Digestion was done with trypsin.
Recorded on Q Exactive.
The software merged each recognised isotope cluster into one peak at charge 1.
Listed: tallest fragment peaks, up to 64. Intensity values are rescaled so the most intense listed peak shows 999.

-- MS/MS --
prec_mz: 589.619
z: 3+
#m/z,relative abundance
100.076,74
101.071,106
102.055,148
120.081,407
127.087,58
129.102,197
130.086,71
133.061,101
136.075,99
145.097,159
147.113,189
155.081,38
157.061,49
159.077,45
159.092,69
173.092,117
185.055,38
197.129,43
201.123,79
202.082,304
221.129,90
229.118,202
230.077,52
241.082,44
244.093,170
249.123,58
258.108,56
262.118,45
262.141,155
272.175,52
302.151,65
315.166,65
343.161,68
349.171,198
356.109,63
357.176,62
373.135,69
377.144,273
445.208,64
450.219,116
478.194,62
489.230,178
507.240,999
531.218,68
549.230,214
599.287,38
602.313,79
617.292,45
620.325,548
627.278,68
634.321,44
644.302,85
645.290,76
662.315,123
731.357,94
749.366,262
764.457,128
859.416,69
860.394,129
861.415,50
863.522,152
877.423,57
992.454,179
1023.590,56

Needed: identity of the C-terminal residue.
Lysine (K).

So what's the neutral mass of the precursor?
The calculation (m/z − 1.00728) × 3 returns 1765.835 Da.

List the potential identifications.
1) ATFNDILDQEIGTSDK (99%)

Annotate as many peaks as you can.
147.113 y1
262.141 y2
349.171 y3
450.219 y4
507.240 y5
620.325 y6
749.366 y7
877.423 y8
992.454 y9
173.092 b2
549.230 b5
662.315 b6
129.102 y1-18
130.086 y1-17
489.230 y5-18
602.313 y6-18
731.357 y7-18
859.416 y8-18
860.394 y8-17
155.081 b2-18
302.151 b3-18
531.218 b5-18
644.302 b6-18
645.290 b6-17
145.097 a2
634.321 a6
159.077 internal-GT
201.123 internal-DI-28
202.082 internal-ND-28
221.129 internal-TF-28
229.118 internal-DI
230.077 internal-ND
244.093 internal-DQ
249.123 internal-TF
258.108 internal-QE
262.118 internal-FN
343.161 internal-NDI
357.176 internal-LDQ
373.135 internal-DQE
377.144 internal-FND
478.194 internal-TFND
101.071 immonium Q
102.055 immonium E
120.081 immonium F

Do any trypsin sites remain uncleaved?
Missed sites: 0.

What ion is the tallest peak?
What appears at m/z 507.240 is y5, namely the last 5 residues (GTSDK), charge 1+.

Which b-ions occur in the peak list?
b2, b5 and b6.